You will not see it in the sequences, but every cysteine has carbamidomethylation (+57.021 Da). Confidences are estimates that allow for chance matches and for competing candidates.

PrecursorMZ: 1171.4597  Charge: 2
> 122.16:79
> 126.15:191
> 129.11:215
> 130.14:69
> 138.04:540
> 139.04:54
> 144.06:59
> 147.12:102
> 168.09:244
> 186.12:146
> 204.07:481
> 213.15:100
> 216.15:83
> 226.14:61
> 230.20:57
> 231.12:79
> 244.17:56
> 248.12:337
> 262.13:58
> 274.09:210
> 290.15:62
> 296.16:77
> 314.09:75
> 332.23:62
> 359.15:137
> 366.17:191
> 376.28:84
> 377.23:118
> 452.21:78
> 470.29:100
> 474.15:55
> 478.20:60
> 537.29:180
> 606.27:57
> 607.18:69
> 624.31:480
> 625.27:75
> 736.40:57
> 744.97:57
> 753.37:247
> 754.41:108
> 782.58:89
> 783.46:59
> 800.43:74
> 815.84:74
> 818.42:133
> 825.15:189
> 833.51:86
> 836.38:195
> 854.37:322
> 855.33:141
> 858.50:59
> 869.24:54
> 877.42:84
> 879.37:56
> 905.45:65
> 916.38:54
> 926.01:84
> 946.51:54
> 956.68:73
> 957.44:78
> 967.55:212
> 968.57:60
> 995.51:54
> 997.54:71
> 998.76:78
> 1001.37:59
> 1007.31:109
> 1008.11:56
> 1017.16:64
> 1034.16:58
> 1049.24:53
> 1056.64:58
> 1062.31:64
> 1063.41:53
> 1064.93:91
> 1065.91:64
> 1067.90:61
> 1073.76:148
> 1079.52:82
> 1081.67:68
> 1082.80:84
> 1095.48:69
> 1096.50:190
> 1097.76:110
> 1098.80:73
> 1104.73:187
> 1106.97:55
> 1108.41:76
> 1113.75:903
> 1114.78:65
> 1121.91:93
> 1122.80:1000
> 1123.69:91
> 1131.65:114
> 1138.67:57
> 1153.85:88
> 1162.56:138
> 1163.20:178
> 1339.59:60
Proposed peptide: ETTCS(ph)KESNEELTESCETK
Probability correct: 70%
Close rivals: ETTCSKES(ph)NEELTESCETK (25%)
Localization is not certain.
Measured neutral mass: 2340.905 Da
Peak identities for the first candidate:
mz,ion
129.11,y1-H2O
147.12,y1
213.15,b2-H2O
230.20,y2-H2O
231.12,b2
248.12,y2
314.09,b3-H2O
332.23,b3
359.15,y3-H2O
377.23,y3
474.15,b4-H2O
537.29,y4
606.27,y5-H2O
624.31,y5
625.27,y5 M+1
753.37,y6
754.41,y6 M+1
818.42,b7-H3PO4
833.51,y14-H2O 2+
836.38,y7-H2O
854.37,y7
855.33,y7 M+1
905.45,b8-H3PO4
916.38,b7
926.01,y15 2+
967.55,y8
968.57,y8 M+1
1056.64,y17 2+
1079.52,y9-NH3
1096.50,y9
1106.97,y18 2+
1122.80,p-H3PO4 2+
1162.56,p-H2O 2+
1339.59,y11

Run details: Sample organism: Homo sapiens. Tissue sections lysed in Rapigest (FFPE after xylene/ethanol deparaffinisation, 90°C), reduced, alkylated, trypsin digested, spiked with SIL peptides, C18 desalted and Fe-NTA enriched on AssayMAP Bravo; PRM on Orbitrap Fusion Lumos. Conditions of this sample: material: formalin-fixed paraffin-embedded brain tissue; clinical group: normal brain. Mass spectrometer: Orbitrap Fusion Lumos. The fragment scans are low resolution (about ±0.5 m/z).